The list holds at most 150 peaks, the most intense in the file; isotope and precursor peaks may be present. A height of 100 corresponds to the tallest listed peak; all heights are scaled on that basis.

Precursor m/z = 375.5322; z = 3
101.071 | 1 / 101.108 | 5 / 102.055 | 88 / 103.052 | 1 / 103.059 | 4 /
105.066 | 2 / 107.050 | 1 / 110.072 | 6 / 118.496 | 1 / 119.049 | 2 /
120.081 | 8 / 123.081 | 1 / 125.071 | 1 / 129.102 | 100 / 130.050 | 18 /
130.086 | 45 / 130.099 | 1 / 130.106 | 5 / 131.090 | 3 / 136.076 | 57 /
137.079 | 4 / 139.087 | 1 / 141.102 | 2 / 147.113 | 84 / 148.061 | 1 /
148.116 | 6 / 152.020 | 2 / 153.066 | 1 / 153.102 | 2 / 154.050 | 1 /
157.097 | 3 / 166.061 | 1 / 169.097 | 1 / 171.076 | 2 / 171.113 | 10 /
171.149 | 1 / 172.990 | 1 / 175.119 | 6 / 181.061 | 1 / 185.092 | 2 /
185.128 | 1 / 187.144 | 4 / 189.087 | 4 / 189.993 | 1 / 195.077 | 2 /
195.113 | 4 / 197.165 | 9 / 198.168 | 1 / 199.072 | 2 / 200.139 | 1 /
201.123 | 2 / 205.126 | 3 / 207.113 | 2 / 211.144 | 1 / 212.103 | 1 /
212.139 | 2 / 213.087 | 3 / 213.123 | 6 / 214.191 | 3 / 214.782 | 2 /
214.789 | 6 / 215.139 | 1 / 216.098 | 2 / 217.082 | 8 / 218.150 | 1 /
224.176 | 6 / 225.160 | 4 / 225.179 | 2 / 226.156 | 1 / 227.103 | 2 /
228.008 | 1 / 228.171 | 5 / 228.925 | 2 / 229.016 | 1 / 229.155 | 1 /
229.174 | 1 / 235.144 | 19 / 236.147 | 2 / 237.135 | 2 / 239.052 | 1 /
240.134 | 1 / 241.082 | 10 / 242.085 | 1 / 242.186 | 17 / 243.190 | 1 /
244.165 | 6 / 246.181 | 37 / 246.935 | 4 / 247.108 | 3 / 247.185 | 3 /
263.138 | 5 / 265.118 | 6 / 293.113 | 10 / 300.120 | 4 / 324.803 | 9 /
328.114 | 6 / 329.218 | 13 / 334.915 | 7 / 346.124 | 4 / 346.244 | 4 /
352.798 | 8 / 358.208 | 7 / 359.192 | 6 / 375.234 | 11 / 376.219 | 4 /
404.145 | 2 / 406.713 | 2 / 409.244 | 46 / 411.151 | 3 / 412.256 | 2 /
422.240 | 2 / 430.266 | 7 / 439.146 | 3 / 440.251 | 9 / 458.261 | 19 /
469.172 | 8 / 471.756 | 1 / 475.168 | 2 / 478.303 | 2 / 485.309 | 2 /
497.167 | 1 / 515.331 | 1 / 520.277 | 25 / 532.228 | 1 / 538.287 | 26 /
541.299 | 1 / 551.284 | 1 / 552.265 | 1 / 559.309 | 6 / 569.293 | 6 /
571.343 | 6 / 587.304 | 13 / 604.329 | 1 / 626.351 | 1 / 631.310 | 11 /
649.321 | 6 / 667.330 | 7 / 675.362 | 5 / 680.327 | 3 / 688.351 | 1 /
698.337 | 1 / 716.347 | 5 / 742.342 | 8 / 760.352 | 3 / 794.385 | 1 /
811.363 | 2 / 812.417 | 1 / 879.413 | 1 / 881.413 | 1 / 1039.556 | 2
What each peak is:
  147.113 y1
  246.181 y2
  409.244 y3
  205.126 y3++
  538.287 y4
  667.330 y5
  242.186 b2
  329.218 b3
  458.261 b4
  587.304 b5
  716.347 b6
  879.413 b7
  129.102 y1-H2O
  130.086 y1-NH3
  228.171 y2-H2O
  229.155 y2-NH3
  520.277 y4-H2O
  649.321 y5-H2O
  224.176 b2-H2O
  225.160 b2-NH3
  440.251 b4-H2O
  569.293 b5-H2O
  698.337 b6-H2O
  101.108 a1
  214.191 a2
  430.266 a4
  559.309 a5
  688.351 a6
  189.087 int SE-CO
  199.072 int SE-H2O
  201.123 int IS
  217.082 int SE
  235.144 int YV-CO
  263.138 int YV
  265.118 int EY-CO
  293.113 int EY
  328.114 int SEE-H2O
  346.124 int SEE
  475.168 int SEEE
  102.055 E immonium
  136.076 Y immonium
  103.059 E immonium iso1
  131.090 y1-NH3 iso1
  137.079 Y immonium iso1
  148.116 y1 iso1
  225.179 b2-H2O iso1
  236.147 int YV-CO iso1
  243.190 b2 iso1
  247.185 y2 iso1
Proposed peptide: KISEEEYVK, probability 99%
PTMs: none
Elemental formula: C50H81N11O18
Precursor error: -1.2 ppm
Matched intensity: 70%
Backbone bonds with an ion: 7 of 8
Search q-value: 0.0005
Order not shown by the fragments: K1-I2

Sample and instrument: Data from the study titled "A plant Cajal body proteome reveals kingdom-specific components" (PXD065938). Origin (species): Nicotiana benthamiana. Enzyme used for proteolysis: trypsin. Multiply charged fragments may be listed at their singly charged m/z, since the data were charge-deconvoluted.